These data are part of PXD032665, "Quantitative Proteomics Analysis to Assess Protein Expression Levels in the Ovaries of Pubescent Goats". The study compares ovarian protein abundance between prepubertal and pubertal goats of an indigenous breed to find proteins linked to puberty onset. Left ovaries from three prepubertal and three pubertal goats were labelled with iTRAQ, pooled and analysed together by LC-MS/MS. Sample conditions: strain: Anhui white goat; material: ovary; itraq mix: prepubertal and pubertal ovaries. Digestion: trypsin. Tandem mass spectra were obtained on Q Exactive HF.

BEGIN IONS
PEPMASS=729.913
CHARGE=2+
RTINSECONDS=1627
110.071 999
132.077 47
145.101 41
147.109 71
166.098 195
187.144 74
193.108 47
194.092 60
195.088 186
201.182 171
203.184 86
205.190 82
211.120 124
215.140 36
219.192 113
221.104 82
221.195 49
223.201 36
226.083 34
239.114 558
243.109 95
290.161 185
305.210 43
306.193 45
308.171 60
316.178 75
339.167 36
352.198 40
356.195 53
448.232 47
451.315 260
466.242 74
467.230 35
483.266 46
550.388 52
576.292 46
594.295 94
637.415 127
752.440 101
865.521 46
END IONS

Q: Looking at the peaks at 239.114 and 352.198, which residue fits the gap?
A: Difference 113.084, in line with leucine or isoleucine (L/I) (residue mass 113.084).

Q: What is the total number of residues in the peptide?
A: It contains 10 residues.

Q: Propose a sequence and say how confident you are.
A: HTLNQIDSVK(itraq8)
Confidence in the match: 99%
Could also be: none close

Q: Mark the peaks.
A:
110.071,immonium H
187.144,TL-CO internal
211.120,a2
215.140,TL internal
221.104,b2-H2O
239.114,b2
243.109,NQ internal
305.210,intact tag
352.198,b3
448.232,b4-H2O
451.315,y1
466.242,b4
550.388,y2
576.292,b5-H2O
594.295,b5
637.415,y3
752.440,y4
865.521,y5

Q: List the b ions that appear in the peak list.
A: b2, b3, b4 and b5.

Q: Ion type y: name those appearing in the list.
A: y1, y2, y3, y4 and y5.